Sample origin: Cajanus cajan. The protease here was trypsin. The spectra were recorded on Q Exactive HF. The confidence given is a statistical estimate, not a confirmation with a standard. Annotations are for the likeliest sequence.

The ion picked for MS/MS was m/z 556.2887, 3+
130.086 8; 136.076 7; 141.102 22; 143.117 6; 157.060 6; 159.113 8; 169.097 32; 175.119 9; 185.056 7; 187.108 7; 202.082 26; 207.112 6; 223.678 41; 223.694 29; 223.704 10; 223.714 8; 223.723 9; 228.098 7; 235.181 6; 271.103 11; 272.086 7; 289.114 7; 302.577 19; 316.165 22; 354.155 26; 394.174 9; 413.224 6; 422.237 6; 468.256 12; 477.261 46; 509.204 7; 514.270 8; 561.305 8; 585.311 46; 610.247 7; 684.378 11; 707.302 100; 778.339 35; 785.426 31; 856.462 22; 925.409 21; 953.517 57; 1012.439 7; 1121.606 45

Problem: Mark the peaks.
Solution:
175.119: y1 +R
413.224: y3 +HT
514.270: y4 +T
585.311: y5 +A
684.378: y6 +V
785.426: y7 +T
856.462: y8 +A
953.517: y9 +P
477.261: y9²⁺
1121.606: y11 +PA
561.305: y11²⁺
202.082: b2 +SN
289.114: b3 +S
468.256: y9-H2O²⁺
185.056: b2-NH3
271.103: b3-H2O
272.086: b3-NH3
141.102: int. PA-CO
159.113: int. SV-CO
169.097: int. PA
187.108: int. SV

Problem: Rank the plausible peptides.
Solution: SNSASVPAPATVATHTR (confident, 99%)